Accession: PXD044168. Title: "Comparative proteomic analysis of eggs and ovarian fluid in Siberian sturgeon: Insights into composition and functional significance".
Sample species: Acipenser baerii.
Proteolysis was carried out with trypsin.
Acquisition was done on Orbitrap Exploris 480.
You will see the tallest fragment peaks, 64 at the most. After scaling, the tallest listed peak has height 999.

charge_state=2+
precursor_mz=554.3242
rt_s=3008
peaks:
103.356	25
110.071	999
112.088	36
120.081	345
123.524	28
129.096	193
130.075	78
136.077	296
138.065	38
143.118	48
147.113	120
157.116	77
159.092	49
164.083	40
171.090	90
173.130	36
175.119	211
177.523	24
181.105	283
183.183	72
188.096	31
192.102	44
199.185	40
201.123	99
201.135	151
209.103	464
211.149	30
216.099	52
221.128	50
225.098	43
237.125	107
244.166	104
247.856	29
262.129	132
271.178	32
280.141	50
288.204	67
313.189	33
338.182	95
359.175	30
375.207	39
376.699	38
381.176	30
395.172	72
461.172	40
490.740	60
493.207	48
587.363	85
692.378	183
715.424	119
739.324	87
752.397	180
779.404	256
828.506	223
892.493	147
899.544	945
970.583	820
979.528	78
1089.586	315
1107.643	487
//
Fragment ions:
| m/z | ion |
|---|---|
| 110.071 | H immonium |
| 112.088 | R-NH3 immonium |
| 159.092 | W immonium |
| 175.119 | y1 |
| 209.103 | b2 |
| 262.129 | b3-H2O |
| 271.178 | y2-NH3 |
| 280.141 | b3 |
| 288.204 | y2 |
| 313.189 | internal ALQ |
| 587.363 | y4 |
| 715.424 | y5 |
| 828.506 | y6 |
| 899.544 | y7 |
| 970.583 | y8 |
| 1107.643 | p |
ID: HAALQWLIR (99%)
PTMs: none | Precursor mass error: -0.9 ppm | Cleavages seen: 7 of 8 | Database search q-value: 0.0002 | Order taken from the database: W6-L7